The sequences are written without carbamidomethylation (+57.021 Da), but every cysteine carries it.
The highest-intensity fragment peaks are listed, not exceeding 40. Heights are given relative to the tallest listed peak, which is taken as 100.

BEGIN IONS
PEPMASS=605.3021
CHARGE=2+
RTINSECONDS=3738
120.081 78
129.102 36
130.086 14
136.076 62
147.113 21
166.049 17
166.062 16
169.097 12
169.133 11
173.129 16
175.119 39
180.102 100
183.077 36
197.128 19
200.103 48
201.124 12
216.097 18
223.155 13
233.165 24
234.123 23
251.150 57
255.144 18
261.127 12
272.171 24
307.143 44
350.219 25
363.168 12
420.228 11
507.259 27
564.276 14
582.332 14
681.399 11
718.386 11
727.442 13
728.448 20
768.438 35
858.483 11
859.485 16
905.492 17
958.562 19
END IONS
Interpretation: AQAGDFISLCK (confidence 99%)
Modified residues: only the fixed ones
Backbone bonds with an ion: 5 of 10
Protein: Uroporphyrinogen decarboxylase (hemE, B4EYT8)
Residues: 41-51
Taxon: Proteus mirabilis
Observed mass: 1208.590 Da
Order taken from the database: A1-Q2, A3-I7
Peak annotations: 147.113 y1 +K | 307.143 y2 +C | 420.228 y3 +L | 507.259 y4 +S | 200.103 b2 +AQ | 129.102 y1-H2O | 130.086 y1-NH3 | 183.077 b2-NH3 | 120.081 F immonium

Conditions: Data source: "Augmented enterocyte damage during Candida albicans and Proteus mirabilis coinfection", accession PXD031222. The study covers Candida albicans and Proteus mirabilis HI4320. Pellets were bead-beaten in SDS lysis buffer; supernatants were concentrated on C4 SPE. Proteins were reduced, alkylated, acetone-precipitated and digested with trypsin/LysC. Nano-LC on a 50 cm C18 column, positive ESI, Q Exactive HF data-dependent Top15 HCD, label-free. Conditions of this sample: strain: HI4320; medium: KBM cell culture medium; treatment: none (unconditioned medium); time: 5 h. The proteins had been digested by trypsin. Mass spectrometer used: Q Exactive HF.